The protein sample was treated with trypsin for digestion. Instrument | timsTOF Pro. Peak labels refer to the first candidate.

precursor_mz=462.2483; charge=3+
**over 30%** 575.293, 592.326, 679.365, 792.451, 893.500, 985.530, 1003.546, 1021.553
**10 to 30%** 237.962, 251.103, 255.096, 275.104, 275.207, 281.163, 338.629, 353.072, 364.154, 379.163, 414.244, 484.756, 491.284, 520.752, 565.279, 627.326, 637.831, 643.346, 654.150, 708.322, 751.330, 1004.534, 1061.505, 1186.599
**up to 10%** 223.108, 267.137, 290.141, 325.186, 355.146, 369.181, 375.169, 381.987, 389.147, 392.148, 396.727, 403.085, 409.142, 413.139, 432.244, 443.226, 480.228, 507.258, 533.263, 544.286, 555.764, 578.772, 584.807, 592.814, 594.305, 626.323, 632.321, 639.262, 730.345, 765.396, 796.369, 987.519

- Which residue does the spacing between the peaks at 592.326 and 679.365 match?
  The gap comes to 87.039. The residue that fits is serine (S), residue mass 87.032.

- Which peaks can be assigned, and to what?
  223.108: internal-SY-CO, 251.103: internal-SY, 275.207: y(2)+, 379.163: internal-SYQ, 396.727: y(7)++, 491.284: y(4)+, 575.293: b(5)-H2O+, 592.326: y(5)+, 592.814: y(10)++, 627.326: y(11)-H2O++, 679.365: y(6)+, 792.451: y(7)+, 893.500: y(8)+, 1003.546: y(9)-H2O+, 1004.534: y(9)-NH3+, 1021.553: y(9)+

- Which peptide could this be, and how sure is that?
  ISYQTLSTTDKK (99%)

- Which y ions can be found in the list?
  y2, y4, y5, y6, y7, y8, y9 and y10.

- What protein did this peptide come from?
  GTP pyrophosphokinase (SAMN05444388_10639, A0A1M5PTW2), residues 23 to 34.